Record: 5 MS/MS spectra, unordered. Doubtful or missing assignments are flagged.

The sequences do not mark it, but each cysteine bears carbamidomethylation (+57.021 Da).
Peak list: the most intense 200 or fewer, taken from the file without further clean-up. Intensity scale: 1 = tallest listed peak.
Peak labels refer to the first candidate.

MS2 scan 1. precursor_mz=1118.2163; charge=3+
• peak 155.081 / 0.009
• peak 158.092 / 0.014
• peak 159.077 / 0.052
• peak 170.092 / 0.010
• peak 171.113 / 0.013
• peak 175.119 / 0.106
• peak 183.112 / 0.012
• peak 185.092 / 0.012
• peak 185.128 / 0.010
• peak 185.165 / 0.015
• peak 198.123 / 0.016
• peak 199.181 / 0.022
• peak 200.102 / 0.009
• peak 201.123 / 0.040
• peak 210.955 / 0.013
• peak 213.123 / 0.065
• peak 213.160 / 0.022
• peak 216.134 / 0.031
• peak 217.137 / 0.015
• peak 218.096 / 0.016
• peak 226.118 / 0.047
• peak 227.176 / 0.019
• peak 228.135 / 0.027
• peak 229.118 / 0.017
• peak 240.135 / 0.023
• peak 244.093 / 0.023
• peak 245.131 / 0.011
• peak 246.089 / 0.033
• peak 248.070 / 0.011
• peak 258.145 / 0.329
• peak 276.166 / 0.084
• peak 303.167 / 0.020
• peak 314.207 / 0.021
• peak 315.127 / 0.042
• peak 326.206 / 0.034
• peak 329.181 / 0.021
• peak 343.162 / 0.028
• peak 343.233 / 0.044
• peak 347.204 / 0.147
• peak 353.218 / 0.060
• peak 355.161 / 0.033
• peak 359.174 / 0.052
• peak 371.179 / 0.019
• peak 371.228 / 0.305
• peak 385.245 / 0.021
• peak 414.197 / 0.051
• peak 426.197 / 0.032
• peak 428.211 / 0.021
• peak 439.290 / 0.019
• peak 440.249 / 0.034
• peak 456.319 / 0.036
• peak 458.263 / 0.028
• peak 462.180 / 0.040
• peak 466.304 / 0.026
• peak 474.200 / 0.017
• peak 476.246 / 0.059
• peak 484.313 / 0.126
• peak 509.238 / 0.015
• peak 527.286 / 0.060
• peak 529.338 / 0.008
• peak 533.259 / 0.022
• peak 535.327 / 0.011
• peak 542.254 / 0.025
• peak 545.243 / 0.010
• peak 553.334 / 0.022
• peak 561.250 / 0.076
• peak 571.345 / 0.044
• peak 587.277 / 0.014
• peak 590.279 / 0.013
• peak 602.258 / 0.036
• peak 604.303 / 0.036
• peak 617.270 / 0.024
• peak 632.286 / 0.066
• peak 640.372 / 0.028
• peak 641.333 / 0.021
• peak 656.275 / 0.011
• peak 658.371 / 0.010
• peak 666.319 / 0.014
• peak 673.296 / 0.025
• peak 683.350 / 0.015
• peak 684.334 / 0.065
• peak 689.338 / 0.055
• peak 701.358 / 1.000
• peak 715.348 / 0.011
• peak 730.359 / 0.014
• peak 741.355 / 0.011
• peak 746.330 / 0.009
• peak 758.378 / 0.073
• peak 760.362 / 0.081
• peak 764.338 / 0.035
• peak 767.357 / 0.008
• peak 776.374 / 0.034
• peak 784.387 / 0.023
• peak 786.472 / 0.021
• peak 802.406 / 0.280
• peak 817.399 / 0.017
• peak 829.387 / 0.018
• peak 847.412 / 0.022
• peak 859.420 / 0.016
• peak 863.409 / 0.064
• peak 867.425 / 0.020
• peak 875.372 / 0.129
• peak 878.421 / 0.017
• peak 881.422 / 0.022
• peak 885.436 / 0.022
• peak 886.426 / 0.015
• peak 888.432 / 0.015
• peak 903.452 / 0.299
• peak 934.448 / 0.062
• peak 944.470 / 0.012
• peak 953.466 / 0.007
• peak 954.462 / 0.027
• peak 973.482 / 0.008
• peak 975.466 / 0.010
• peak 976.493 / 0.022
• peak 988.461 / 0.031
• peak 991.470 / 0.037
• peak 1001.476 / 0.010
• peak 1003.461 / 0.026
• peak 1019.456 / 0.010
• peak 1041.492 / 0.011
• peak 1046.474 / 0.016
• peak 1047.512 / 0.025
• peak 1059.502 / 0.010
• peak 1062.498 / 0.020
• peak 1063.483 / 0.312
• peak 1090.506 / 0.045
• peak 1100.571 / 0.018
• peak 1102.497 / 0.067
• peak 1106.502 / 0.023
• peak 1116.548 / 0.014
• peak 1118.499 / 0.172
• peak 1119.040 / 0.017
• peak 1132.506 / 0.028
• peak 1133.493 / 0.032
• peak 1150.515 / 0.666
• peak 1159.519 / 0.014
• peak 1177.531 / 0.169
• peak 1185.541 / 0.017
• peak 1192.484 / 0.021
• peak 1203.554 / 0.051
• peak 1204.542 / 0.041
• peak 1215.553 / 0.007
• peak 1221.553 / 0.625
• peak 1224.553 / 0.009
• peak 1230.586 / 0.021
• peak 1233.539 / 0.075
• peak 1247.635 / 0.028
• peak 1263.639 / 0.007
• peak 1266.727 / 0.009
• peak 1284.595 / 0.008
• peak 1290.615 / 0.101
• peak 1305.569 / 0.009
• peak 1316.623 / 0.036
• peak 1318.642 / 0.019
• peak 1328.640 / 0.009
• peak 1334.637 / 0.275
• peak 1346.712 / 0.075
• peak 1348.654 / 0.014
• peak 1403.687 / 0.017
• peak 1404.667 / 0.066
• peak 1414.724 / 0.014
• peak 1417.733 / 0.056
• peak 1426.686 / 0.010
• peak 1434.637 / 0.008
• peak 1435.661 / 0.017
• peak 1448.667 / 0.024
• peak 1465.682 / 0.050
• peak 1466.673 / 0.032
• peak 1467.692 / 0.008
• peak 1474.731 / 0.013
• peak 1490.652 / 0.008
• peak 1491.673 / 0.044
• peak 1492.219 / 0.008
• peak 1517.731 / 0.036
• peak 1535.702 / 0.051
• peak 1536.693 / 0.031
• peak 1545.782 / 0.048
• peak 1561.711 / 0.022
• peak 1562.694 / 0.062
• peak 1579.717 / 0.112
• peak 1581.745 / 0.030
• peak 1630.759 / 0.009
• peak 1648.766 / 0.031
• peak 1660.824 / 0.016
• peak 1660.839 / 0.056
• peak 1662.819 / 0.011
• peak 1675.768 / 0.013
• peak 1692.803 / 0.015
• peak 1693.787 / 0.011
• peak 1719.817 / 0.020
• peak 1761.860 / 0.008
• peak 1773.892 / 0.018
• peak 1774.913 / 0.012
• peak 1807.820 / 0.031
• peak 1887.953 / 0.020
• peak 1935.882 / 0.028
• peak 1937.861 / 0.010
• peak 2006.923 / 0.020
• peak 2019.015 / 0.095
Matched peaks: 175.119 y1 +R, 276.166 y2 +T, 347.204 y3 +A, 476.246 y4 +E, 604.303 y5 +Q, 701.358 y6 +P, 802.406 y7 +T, 903.452 y8 +T, 1063.483 y9 +C, 1150.515 y10 +S, 1221.553 y11 +A, 1334.637 y12 +L, 1465.682 y13 +M, 1579.717 y14 +N, 1692.803 y15 +I, 1807.820 y16 +D, 1935.882 y18 +GA, 2006.923 y19 +A, 159.077 b2 +SA, 258.145 b3 +V, 371.228 b4 +L, 484.313 b5 +I, 571.345 b6 +S, 658.371 b7 +S, 786.472 b8 +K, 1100.571 b11 +PGC, 1247.635 b12 +F, 1346.712 b13 +V, 1660.839 b17, 1887.953 b19 +IN, 2019.015 b20 +M, 158.092 y1-NH3, 587.277 y5-NH3, 683.350 y6-H2O, 684.334 y6-NH3, 784.387 y7-H2O, 885.436 y8-H2O, 886.426 y8-NH3, 1132.506 y10-H2O, 1133.493 y10-NH3, 1316.623 y12-H2O, 1561.711 y14-H2O, 1562.694 y14-NH3, 1675.768 y15-NH3, 240.135 b3-H2O, 353.218 b4-H2O, 466.304 b5-H2O, 553.334 b6-H2O, 640.372 b7-H2O, 343.233 a4, 456.319 a5, 155.081 internal PG, 171.113 internal AV, 183.112 internal IS-H2O, 185.128 internal LA, 185.165 internal VL-CO, 198.123 internal PQ-CO, 199.181 internal LI-CO, 200.102 internal AGA, 201.123 internal IS, 213.160 internal VL, 216.134 internal SK, 217.137 internal ML-CO, 218.096 internal NM-CO, 226.118 internal PQ, 227.176 internal LI, 228.135 internal IN, 229.118 internal DI, 244.093 internal GAD, 245.131 internal ML, 246.089 internal NM, 248.070 internal SC, 303.167 internal SSK, 314.207 internal LIS, 343.162 internal DIN, 355.161 internal PQE, 359.174 internal INM, 414.197 internal ADIN, 426.197 internal PQEA, 428.211 internal TTPQ, 462.180 internal PGCF, 474.200 internal DINM, 561.250 internal PGCFV, 632.286 internal PGCFVA
First choice: SAVLISSKPGCFVAGADINMLASCTTPQEATR
Conf.: 0.99
Could also be: none in contention

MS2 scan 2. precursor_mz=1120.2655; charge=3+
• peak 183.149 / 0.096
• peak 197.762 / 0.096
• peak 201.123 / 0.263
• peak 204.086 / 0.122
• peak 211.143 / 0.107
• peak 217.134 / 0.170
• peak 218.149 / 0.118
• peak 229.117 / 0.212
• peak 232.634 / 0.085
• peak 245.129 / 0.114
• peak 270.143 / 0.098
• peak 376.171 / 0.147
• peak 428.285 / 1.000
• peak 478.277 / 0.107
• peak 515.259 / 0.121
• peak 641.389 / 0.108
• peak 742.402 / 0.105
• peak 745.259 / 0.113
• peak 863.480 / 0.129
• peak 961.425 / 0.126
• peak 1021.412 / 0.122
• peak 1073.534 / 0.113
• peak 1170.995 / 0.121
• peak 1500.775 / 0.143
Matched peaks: 218.149 y2 +AK, 428.285 y4 +PL, 641.389 y6 +NV, 229.117 b2 +DL, 742.402 y14-NH3++, 201.123 a2, 183.149 internal PL-CO, 211.143 internal PL, 217.134 internal PF-CO, 245.129 internal PF, 376.171 internal PFM
First choice: DLAPFMILNSLGLTVSVSPSDSFNVLNVPLAK
Conf.: 0.60
Could also be: none in contention

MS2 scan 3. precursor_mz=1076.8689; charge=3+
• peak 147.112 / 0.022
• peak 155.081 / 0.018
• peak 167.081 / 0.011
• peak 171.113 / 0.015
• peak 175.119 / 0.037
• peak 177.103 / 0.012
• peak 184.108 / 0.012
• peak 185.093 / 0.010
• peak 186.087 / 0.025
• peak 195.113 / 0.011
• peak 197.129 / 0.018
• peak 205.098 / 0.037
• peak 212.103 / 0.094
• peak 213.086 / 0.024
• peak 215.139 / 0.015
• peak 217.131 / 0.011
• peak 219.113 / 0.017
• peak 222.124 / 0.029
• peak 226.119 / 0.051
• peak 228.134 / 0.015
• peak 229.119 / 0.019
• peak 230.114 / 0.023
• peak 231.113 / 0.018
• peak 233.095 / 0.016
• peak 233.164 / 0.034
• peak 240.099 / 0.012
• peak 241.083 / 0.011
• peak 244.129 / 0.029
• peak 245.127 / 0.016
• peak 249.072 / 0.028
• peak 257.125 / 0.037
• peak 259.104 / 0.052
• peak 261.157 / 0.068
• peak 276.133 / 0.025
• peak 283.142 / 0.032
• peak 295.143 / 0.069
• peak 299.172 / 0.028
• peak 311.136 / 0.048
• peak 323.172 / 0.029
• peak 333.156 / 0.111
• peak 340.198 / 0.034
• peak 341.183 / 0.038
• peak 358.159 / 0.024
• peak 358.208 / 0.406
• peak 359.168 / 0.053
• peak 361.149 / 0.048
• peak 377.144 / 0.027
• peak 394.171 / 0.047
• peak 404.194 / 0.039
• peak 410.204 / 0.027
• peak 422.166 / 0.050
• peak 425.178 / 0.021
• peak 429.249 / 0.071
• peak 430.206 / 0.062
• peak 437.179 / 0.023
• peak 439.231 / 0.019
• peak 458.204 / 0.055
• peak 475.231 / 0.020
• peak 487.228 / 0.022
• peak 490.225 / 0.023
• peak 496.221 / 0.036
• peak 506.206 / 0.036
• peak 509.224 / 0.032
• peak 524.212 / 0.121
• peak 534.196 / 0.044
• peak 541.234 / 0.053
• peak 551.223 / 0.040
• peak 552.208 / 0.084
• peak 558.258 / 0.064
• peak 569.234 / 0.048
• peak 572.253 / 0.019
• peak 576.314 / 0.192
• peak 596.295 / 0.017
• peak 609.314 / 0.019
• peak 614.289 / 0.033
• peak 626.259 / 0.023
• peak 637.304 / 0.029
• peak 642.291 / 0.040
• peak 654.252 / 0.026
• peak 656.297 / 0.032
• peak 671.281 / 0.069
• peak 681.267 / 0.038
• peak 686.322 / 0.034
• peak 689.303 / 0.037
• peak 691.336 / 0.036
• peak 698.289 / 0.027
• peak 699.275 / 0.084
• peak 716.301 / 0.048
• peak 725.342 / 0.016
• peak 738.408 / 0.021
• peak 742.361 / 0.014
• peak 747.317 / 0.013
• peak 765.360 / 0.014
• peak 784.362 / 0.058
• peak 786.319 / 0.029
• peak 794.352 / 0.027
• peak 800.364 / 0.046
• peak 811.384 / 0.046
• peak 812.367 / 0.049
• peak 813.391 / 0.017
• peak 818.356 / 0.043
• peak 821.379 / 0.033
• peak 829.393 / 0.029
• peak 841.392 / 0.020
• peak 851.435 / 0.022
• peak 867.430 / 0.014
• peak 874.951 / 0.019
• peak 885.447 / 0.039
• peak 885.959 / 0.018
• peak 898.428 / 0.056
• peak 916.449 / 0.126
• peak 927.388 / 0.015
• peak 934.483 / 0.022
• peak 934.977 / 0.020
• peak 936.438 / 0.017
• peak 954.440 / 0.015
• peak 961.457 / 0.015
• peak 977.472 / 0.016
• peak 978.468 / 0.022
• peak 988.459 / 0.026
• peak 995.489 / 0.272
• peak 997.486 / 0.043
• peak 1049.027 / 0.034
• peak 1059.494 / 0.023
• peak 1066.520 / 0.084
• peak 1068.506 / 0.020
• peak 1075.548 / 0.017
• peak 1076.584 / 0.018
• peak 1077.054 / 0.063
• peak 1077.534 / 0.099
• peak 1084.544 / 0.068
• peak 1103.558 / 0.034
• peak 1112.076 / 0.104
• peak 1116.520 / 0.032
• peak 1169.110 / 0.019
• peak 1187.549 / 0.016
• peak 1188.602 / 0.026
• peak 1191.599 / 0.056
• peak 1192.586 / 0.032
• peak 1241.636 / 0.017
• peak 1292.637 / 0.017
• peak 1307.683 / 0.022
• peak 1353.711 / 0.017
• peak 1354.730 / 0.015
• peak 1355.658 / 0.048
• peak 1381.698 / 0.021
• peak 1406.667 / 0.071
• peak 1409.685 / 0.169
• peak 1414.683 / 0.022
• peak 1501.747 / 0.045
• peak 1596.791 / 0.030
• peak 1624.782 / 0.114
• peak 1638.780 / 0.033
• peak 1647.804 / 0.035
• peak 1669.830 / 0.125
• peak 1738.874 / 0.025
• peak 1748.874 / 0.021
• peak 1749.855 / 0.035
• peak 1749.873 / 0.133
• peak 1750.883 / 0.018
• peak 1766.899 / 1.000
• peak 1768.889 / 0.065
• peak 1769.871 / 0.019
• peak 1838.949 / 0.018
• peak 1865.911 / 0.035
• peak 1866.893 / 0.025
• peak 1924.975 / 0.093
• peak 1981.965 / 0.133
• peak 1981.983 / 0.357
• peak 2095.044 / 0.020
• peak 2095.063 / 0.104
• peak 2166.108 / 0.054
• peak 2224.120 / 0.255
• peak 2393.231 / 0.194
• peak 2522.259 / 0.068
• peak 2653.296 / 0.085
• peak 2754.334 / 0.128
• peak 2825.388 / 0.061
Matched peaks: 147.112 y1 +K, 261.157 y2 +N, 358.208 y3 +P, 429.249 y4 +A, 576.314 y5 +F, 691.336 y6 +D, 410.204 y8++ +GA, 916.449 y9 +P, 1084.544 y11 +PA, 1501.747 y14 +FNR, 1669.830 y16 +PA, 1766.899 y17 +P, 934.483 y18++ +T, 1924.975 y19 +G, 1981.983 y20 +G, 2095.063 y21 +I, 2166.108 y22 +A, 1112.076 y23++ +G, 2393.231 y25 +GI, 2522.259 y26 +E, 2754.334 y28 +TM, 2825.388 y29 +A, 205.098 b2 +FG, 333.156 b3 +Q, 404.194 b4 +A, 475.231 b5 +A, 2653.296 b28, 244.129 y2-NH3, 340.198 y3-H2O, 341.183 y3-NH3, 898.428 y9-H2O, 1066.520 y11-H2O, 742.361 y14-H2O++, 1748.874 y17-H2O, 1749.873 y17-NH3, 874.951 y17-H2O++, 1103.558 y23-NH3++, 1188.602 y25-NH3++, 458.204 b5-NH3, 558.258 b6-H2O, 689.303 b7-H2O, 818.356 b8-H2O, 988.459 b10-H2O, 1116.520 b12-H2O, 1638.780 b18-H2O, 2224.120 b23-H2O, 177.103 a2, 155.081 internal PG, 171.113 internal GI, 184.108 internal PN-CO, 186.087 internal GQ, 195.113 internal PP, 212.103 internal PN, 219.113 internal AF, 226.119 internal APG, 228.134 internal GIG, 233.095 internal TM, 257.125 internal GQA, 283.142 internal APN, 299.172 internal GIGA, 323.172 internal PAPG, 430.206 internal PAFN, 934.977 y18++ M+1, 1750.883 y17-NH3 M+1
First choice: FGQAATMEGIGAIGGTPPAFNRPAPGADFAPNK
Conf.: 0.99
Could also be: none in contention

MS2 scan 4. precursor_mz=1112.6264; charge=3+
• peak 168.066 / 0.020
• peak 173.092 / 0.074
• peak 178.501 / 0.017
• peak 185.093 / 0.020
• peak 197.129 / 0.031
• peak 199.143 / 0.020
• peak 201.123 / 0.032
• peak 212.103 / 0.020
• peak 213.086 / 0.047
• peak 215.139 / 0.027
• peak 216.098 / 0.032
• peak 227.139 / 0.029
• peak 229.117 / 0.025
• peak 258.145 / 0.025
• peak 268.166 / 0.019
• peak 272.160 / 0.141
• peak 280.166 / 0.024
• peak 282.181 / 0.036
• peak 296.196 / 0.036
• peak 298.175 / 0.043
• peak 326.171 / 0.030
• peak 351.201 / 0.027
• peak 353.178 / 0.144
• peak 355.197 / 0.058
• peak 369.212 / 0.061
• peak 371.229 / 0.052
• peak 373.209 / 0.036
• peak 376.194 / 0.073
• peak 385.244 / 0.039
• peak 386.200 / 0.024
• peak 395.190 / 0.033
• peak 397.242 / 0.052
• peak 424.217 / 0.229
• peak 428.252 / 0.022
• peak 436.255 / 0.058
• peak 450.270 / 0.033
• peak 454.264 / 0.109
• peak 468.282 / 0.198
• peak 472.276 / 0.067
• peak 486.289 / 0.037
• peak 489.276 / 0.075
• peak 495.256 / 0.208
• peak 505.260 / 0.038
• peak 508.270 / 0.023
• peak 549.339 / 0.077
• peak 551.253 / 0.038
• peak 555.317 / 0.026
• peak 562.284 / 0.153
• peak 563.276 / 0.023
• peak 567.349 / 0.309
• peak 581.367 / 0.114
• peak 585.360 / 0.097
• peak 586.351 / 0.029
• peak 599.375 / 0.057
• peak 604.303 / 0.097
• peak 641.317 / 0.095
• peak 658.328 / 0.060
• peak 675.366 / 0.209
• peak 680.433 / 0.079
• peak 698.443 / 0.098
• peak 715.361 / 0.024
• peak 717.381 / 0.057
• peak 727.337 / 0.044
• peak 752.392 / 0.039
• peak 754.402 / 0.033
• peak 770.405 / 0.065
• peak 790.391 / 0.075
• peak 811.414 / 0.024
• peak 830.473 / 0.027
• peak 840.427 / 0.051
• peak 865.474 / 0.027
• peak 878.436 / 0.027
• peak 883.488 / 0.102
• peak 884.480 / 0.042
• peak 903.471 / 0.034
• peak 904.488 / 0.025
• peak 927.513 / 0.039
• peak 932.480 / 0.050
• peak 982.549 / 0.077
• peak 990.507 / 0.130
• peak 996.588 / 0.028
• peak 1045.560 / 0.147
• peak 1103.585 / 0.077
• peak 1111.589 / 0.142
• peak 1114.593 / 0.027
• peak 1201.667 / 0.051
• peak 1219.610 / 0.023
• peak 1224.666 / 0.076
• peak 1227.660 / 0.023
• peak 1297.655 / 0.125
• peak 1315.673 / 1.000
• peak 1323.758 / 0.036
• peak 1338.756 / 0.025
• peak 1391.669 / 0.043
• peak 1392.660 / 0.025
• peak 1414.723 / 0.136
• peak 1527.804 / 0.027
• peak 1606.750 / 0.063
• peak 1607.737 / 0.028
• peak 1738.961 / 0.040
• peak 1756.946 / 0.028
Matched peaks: 505.260 y4, 562.284 y5 +G, 675.366 y6 +I, 790.391 y7 +D, 903.471 y8 +L, 990.507 y9 +S, 1103.585 y10 +L, 1315.673 y12 +PD, 1414.723 y13 +V, 1527.804 y14 +L, 1227.660 y23++, 173.092 b2 +TA, 272.160 b3 +V, 371.229 b4 +V, 472.276 b5 +T, 585.360 b6 +I, 698.443 b7 +I, 258.145 y2-H2O, 386.200 y3-H2O, 1297.655 y12-H2O, 454.264 b5-H2O, 567.349 b6-H2O, 680.433 b7-H2O, 185.093 internal PS, 197.129 internal VP, 199.143 internal VV, 201.123 internal VT, 213.086 internal PD, 215.139 internal TI, 216.098 internal SQ, 229.117 internal VE, 280.166 internal IPS-H2O, 298.175 internal IPS, 326.171 internal PDL, 397.242 internal PSIV, 428.252 internal SQIV, 641.317 internal PDLSLD
First choice: TAVVTIIPSIVSASQIVELVPDLSLDIGTQEK
Conf.: 0.99
Could also be: none in contention

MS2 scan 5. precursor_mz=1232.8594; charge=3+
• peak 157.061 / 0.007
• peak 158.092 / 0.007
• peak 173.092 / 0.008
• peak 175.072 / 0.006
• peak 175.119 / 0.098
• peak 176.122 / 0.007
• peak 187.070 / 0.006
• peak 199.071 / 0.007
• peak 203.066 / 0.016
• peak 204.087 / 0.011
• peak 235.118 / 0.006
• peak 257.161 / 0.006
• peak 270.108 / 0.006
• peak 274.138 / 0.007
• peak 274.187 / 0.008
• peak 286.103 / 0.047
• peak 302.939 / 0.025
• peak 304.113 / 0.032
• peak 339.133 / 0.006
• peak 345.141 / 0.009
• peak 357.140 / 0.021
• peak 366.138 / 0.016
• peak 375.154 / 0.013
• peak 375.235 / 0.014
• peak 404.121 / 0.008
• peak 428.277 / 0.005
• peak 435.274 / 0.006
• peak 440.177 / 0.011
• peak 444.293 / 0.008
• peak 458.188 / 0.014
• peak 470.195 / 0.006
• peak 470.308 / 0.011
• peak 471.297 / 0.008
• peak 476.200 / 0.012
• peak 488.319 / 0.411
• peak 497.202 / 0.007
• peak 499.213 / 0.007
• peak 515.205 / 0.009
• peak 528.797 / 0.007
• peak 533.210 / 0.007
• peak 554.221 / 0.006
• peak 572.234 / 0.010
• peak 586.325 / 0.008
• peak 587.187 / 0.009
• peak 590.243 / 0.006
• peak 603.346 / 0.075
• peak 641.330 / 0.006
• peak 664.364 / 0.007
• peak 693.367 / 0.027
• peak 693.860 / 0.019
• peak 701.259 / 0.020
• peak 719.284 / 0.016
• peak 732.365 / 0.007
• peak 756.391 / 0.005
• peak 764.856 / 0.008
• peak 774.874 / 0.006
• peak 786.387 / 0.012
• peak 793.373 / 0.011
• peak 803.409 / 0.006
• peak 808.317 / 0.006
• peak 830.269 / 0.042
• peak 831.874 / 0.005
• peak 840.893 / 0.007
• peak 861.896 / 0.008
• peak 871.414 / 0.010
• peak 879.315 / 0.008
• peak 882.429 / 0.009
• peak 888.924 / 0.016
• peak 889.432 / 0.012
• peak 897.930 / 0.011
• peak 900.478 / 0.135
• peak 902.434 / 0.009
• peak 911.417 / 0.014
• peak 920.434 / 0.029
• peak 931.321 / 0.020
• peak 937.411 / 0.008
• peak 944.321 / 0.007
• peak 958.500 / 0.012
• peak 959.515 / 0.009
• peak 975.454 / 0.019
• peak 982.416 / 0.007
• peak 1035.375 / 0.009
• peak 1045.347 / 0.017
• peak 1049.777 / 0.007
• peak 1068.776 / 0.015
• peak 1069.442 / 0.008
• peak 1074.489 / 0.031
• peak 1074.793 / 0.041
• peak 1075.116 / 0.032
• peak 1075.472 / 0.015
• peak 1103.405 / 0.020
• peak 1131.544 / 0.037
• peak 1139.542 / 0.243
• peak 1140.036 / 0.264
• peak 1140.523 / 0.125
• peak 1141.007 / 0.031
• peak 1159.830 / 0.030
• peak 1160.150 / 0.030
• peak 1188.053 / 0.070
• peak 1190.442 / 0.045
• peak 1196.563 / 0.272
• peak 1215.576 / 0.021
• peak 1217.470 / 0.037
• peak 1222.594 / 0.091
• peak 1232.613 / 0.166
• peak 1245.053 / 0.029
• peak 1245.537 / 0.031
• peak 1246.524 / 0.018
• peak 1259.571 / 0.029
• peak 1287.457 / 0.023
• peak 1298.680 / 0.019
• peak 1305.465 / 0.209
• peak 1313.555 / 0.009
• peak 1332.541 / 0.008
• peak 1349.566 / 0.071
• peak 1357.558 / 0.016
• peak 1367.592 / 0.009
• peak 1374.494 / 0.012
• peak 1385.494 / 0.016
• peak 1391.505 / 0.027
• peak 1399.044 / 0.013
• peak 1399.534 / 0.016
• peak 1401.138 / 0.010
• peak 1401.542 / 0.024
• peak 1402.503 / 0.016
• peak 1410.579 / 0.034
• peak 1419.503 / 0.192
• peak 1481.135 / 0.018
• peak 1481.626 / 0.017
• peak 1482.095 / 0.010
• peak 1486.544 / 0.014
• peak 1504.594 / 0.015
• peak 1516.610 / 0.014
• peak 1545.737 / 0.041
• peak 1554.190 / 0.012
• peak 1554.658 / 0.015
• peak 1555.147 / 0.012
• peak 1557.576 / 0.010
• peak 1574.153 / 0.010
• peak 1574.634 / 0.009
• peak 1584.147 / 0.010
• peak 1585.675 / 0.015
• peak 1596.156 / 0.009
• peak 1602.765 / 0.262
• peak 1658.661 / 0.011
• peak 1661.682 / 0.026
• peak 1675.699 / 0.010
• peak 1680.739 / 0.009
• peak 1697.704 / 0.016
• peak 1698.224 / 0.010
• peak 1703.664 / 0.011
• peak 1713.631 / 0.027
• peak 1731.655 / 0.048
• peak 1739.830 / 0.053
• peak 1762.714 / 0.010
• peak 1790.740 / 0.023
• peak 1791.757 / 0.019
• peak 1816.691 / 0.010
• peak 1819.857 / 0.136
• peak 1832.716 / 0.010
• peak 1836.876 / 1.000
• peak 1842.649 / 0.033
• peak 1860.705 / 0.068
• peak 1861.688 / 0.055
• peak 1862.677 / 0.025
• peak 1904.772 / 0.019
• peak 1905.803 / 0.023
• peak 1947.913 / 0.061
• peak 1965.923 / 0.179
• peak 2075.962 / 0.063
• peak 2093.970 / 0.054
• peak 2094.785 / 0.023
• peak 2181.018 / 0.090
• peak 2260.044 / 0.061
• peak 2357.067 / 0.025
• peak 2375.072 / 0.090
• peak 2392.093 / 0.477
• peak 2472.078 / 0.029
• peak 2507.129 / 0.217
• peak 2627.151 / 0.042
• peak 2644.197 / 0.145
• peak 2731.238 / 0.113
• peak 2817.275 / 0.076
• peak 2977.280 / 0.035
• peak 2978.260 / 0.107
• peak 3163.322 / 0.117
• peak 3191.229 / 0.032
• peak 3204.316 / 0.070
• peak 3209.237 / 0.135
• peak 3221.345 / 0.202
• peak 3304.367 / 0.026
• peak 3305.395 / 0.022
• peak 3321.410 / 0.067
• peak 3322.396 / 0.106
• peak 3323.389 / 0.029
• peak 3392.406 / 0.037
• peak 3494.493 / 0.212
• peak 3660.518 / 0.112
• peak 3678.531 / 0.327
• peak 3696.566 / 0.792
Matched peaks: 175.119 y1 +R, 274.187 y2 +V, 375.235 y3 +T, 488.319 y4 +L, 603.346 y5 +D, 900.478 y8 +PAE, 528.797 y9++ +R, 1298.680 y11 +NQ, 693.367 y12++ +S, 1545.737 y13 +C, 1602.765 y14 +G, 1739.830 y15 +H, 1836.876 y16 +P, 1965.923 y17 +E, 2093.970 y18 +Q, 2181.018 y19 +S, 1139.542 y20++ +P, 2392.093 y21 +N, 1196.563 y21++, 2507.129 y22 +D, 2644.197 y23 +H, 2731.238 y24 +S, 2978.260 y26 +CS, 1554.190 y27++ +E, 3221.345 y29 +GG, 3494.493 y32 +TAT, 203.066 b2 +SD, 304.113 b3 +T, 375.154 b4 +A, 476.200 b5 +T, 533.210 b6 +G, 590.243 b7 +G, 719.284 b8 +E, 879.315 b9 +C, 1190.442 b12 +SSH, 1305.465 b13 +D, 1419.503 b14 +N, 1731.655 b17 +PSQ, 1860.705 b18 +E, 2094.785 b20 +PH, 1399.044 b26++, 3209.237 b30, 1661.682 b31++ +L, 158.092 y1-NH3, 257.161 y2-NH3, 470.308 y4-H2O, 471.297 y4-NH3, 586.325 y5-NH3, 786.387 y7-NH3, 641.330 y11-NH3++, 764.856 y13-NH3++, 793.373 y14-NH3++, 861.896 y15-NH3++, 1819.857 y16-NH3, 1947.913 y17-H2O, 2075.962 y18-H2O, 2260.044 y20-H2O, 2375.072 y21-NH3, 1188.053 y21-NH3++, 1245.053 y22-H2O++, 1245.537 y22-NH3++, 2627.151 y23-NH3, 1401.138 y25-NH3++, 1481.135 y26-NH3++, 1574.153 y28-NH3++, 3204.316 y29-NH3, 286.103 b3-H2O, 357.140 b4-H2O, 458.188 b5-H2O, 515.205 b6-H2O, 572.234 b7-H2O, 1035.375 b11-H2O, 1287.457 b13-H2O, 1402.503 b14-NH3, 701.259 b14-H2O++, 1713.631 b17-H2O, 3191.229 b30-H2O, 3304.367 b31-H2O, 1703.664 b32-NH3++, 175.072 a2, 1391.505 a14, 3696.566 precursor, 173.092 internal TA, 187.070 internal GE, 235.118 internal PH, 274.138 internal TAT, 345.141 internal SQE, 404.121 internal GGEC, 176.122 y1 M+1, 1140.036 y20++ M+1, 1399.534 b26++ M+1, 1481.626 y26-NH3++ M+1, 3305.395 b31-H2O M+1
First choice: SDTATGGECSSHDNPSQEPHGCSNQRPAEDLTVR
Conf.: 0.99
Could also be: none in contention

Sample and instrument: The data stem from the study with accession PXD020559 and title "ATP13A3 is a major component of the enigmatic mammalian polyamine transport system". Sample organism: Cricetulus griseus. The enzyme used for digestion was trypsin. Analysis was carried out on Q Exactive HF. Processing: isotope clusters collapsed and converted to charge 1; other peaks left as measured.